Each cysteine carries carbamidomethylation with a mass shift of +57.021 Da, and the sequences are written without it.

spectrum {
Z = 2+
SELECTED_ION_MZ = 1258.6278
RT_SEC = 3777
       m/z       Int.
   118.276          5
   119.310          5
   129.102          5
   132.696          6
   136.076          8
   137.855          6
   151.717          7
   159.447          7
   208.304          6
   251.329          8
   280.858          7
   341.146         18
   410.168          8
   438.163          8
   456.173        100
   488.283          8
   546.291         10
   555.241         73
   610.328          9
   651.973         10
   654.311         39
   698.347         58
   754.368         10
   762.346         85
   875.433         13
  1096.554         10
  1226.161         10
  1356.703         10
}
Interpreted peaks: 456.17 b5 | 762.35 y7 | 555.24 b6 | 698.35 y7-CH4SO | 654.31 b7 | 341.15 b4 | 875.43 y8 | 546.29 int PTAIY | 1096.55 b11 | 438.16 b5-H2O | 136.08 Y immonium | 129.10 y1-H2O
Sequence: [-17.0265]-QSAADVVLDITPTAIYLPQM[+15.9949]GGEK, probability 90%
Modifications: cyclisation to pyroglutamate on the N-terminus and oxidation on M20; Calculated mass: 2515.2516 Da; Precursor mass error: -4.2 ppm; Intensity explained: 78%; Order taken from the database: Q1-A4, L8-T11, P12-Y16, P18-K24

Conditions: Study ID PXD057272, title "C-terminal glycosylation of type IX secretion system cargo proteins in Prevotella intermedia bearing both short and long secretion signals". The sample originates from Prevotella intermedia ATCC 25611 = DSM 20706. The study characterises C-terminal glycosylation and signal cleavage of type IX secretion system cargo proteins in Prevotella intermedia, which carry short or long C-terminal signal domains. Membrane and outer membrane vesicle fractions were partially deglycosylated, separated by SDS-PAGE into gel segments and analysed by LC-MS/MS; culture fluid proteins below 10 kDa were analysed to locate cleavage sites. Experimental condition: strain: ATCC 25611; medium: brain-heart infusion and tryptic soy broth with hemin, vitamin K and cysteine; time: 24 h growth. The peptides come from proteins digested with trypsin. Which instrument? Orbitrap Fusion Lumos.